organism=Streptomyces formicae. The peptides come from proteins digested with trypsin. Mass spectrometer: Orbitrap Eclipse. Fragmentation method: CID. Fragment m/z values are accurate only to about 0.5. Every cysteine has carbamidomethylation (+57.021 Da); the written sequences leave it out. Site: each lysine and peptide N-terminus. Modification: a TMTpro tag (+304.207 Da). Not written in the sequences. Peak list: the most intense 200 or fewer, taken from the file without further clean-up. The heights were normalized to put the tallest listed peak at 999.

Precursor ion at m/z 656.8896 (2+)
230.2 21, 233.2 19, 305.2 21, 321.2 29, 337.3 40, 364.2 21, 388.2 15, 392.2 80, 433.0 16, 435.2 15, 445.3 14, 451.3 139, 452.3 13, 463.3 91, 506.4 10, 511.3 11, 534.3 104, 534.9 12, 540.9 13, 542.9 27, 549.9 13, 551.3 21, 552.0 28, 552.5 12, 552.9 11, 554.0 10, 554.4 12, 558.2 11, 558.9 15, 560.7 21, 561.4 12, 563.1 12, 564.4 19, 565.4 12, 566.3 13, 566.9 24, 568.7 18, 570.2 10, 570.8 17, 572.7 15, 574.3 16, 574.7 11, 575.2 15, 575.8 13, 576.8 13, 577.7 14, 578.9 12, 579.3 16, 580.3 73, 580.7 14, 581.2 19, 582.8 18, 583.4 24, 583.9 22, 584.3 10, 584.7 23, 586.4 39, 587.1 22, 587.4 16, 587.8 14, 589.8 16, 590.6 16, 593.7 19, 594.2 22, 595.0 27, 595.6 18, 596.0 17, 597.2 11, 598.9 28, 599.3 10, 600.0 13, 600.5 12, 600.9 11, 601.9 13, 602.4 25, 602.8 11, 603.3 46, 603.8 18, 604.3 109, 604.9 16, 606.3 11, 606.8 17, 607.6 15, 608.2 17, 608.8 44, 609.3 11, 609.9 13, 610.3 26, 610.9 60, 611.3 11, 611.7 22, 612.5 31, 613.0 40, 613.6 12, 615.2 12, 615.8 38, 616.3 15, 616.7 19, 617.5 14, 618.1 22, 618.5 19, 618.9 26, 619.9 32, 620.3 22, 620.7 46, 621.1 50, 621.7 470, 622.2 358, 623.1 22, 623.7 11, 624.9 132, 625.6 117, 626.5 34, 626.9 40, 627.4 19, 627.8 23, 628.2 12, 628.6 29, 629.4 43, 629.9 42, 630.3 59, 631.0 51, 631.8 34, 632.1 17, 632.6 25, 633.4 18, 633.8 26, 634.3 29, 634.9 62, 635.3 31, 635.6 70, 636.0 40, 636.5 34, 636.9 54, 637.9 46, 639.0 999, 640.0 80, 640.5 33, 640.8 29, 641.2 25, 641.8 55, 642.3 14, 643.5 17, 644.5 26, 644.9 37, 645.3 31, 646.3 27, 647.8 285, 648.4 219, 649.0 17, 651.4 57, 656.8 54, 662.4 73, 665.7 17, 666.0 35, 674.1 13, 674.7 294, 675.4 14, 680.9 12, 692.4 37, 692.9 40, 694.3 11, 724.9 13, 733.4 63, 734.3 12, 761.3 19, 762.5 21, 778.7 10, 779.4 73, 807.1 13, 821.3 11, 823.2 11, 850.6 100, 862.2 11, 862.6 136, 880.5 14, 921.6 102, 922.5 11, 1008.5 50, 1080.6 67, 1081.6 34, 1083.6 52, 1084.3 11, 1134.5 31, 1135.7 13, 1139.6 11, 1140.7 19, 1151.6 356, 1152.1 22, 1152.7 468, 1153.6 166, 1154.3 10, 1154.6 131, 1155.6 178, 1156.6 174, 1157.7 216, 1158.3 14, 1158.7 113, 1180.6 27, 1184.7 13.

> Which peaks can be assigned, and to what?
precursor-H2O^2+ at 647.8, y_1 at 451.3, b_6 at 862.6, b_3 at 534.3, y_6 at 921.6, y_5 at 850.6, b_2 at 463.3, b_1 at 392.2, y_4 at 779.4, y_2 at 580.3, b_4 at 662.4, b_5 at 733.4, y_3 at 651.4, b_4-NH3 at 645.3, b_4-H2O at 644.5, a_1 at 364.2, y_4-NH3 at 762.5, y_1 M+1 at 452.3, b_5 M+1 at 734.3, y_6 M+1 at 922.5

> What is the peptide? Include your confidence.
{"SAAQAEK": "near certain"}

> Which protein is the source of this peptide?
Aminopeptidase Y (Arg, Lys, Leu preference) (KY5_4733c, A0A291QDH2), residues 271 to 277.

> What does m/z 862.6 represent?
It is b_6 at m/z 862.6: the first 6 residues (SAAQAE), charge 1+.

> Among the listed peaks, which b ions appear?
b1, b2, b3, b4, b5 and b6.

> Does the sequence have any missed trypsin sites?
No site was missed.